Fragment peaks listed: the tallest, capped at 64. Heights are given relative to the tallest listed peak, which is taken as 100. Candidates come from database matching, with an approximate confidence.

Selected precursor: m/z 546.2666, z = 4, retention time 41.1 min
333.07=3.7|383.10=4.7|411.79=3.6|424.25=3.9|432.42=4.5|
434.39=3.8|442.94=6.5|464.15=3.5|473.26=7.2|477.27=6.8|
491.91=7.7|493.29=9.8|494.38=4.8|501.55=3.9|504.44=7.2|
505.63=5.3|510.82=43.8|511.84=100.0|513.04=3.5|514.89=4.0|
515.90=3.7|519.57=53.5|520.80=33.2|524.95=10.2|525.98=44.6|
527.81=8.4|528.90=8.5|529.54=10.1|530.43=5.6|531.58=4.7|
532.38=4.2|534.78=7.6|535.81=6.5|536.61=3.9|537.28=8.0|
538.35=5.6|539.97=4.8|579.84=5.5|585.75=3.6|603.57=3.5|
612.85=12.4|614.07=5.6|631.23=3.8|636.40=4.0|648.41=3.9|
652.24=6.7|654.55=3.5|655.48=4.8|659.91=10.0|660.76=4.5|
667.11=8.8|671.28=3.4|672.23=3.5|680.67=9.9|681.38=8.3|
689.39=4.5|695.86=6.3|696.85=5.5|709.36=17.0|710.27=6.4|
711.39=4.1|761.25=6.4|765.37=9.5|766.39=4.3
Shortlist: {"[+57.0215]-KLRGEDGESEC[+57.0215]VINYVEK": 0.50, "KLRGEDGESE[+57.0215]C[+57.0215]VINYVEK": 0.05}
Assignments (first sequence): b13^3 at 510.82 | y5 at 652.24 | b11^2 at 659.91 | b12^2 at 709.36 | y6 at 765.37 | y6 isotope at 766.39

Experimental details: The sample: material: liver. Proteolysis: trypsin. The method of fragmentation was CID. Fragment tolerance: 0.5 m/z.